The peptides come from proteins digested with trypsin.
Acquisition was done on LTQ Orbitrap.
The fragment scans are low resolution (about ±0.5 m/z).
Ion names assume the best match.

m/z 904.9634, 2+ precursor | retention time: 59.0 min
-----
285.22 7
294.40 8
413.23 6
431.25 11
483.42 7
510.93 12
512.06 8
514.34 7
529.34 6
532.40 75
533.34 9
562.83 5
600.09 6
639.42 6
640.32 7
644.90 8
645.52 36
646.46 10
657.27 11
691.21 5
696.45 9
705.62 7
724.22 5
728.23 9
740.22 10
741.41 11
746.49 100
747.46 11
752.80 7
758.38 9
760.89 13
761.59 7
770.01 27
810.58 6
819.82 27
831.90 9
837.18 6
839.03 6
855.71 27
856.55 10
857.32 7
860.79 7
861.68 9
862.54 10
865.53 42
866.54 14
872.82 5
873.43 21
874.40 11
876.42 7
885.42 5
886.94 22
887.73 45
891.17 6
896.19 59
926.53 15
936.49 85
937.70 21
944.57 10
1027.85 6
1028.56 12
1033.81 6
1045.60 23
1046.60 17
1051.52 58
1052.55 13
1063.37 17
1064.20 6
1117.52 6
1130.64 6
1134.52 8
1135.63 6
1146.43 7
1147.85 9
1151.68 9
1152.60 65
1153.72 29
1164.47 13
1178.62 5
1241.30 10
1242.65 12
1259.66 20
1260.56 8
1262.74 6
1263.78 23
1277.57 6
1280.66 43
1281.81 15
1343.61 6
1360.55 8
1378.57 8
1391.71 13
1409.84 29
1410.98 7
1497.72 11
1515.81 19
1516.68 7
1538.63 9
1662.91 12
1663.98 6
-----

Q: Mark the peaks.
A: 865.53 -> y7; 936.49 -> y8 +A; 1051.52 -> y9 +D; 1152.60 -> y10 +T; 1280.66 -> y11 +Q; 1409.84 -> y12 +E; 1538.63 -> y13 +E; 770.01 -> y13 2+; 876.42 -> y15 2+ +NV; 529.34 -> b5; 657.27 -> b6 +Q; 758.38 -> b7 +T; 873.43 -> b8 +D; 1262.74 -> y11-H2O; 1391.71 -> y12-H2O; 696.45 -> y12-H2O 2+; 640.32 -> b6-NH3; 740.22 -> b7-H2O; 741.41 -> b7-NH3; 746.49 -> b14-H2O 2+; 896.19 -> p-H2O 2+; 866.54 -> y7 13C; 874.40 -> b8 13C; 1052.55 -> y9 13C; 1153.72 -> y10 13C; 1281.81 -> y11 13C; 1410.98 -> y12 13C

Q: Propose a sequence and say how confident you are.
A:
  GNVEEQTDALTITHFK[+6.0201] - 98%

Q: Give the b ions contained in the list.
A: b5, b6, b7 and b8.